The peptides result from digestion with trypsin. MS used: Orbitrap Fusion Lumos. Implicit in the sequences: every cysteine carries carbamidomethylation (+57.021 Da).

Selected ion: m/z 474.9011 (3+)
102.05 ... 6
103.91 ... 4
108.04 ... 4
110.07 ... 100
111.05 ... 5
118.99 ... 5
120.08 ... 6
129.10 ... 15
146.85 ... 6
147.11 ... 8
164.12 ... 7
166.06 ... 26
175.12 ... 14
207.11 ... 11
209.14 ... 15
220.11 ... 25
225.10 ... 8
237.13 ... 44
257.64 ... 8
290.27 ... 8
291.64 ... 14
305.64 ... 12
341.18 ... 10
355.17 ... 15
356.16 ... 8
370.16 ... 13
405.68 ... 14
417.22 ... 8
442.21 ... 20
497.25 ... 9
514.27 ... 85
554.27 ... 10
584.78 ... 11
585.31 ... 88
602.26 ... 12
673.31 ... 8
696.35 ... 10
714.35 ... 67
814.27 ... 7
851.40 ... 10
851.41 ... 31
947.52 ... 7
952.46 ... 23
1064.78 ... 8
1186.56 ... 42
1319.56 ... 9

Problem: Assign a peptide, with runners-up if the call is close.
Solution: {"VHSFTHEAPNQR": 0.99}

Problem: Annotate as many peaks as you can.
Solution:
| m/z | ion |
|---|---|
| 102.05 | immonium E |
| 110.07 | immonium H |
| 120.08 | immonium F |
| 175.12 | y(1) |
| 209.14 | a(2) |
| 225.10 | internal HS |
| 237.13 | b(2) |
| 257.64 | y(4)²⁺ |
| 355.17 | b(6)²⁺ |
| 417.22 | y(3) |
| 497.25 | y(4)-NH3 |
| 514.27 | y(4) |
| 554.27 | b(5)-H2O |
| 584.78 | y(10)-H2O²⁺ |
| 585.31 | y(5) |
| 696.35 | y(6)-H2O |
| 714.35 | y(6) |
| 851.41 | y(7) |
| 952.46 | y(8) |
| 1186.56 | y(10) |

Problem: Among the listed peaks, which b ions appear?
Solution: b2 and b6.

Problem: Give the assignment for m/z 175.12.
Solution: At m/z 175.12: y(1), corresponding to the last residue (R), charge 1+.